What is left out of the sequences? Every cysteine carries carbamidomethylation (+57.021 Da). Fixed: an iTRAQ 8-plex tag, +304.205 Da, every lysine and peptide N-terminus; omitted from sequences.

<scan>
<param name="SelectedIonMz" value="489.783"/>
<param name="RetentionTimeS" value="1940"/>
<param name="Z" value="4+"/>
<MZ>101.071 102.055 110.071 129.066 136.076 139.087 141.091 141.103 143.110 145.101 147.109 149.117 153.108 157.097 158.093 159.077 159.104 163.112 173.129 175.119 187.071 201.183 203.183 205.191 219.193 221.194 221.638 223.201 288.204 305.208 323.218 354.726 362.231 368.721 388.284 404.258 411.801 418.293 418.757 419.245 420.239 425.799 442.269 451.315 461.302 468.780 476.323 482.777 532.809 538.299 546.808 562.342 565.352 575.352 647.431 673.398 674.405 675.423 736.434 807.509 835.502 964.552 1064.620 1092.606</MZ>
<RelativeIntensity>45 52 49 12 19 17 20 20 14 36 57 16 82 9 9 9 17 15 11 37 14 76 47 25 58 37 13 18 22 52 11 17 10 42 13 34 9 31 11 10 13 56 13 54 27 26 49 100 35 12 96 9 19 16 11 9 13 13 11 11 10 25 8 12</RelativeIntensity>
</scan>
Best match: RFQVEQIGENK (confident)
Bond coverage: 7 of 10
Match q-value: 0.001
Precursor neutral mass: 1955.103 Da
Matched peaks: 101.07 -> Q immonium; 102.06 -> E immonium; 305.21 -> cleaved tag; 368.72 -> b3++; 451.32 -> y1; 461.30 -> b1; 482.78 -> b5++; 538.30 -> b6-NH3++; 546.81 -> b6++; 565.35 -> y2; 736.43 -> b3; 807.51 -> a4; 835.50 -> b4; 964.55 -> b5; 1092.61 -> b6

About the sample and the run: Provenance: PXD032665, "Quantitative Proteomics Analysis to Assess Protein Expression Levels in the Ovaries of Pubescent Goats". Source species: Capra hircus. The sample: strain: Anhui white goat; material: ovary; itraq mix: prepubertal and pubertal ovaries. Proteolysis was carried out with trypsin. Mass spectrometer used: Q Exactive HF.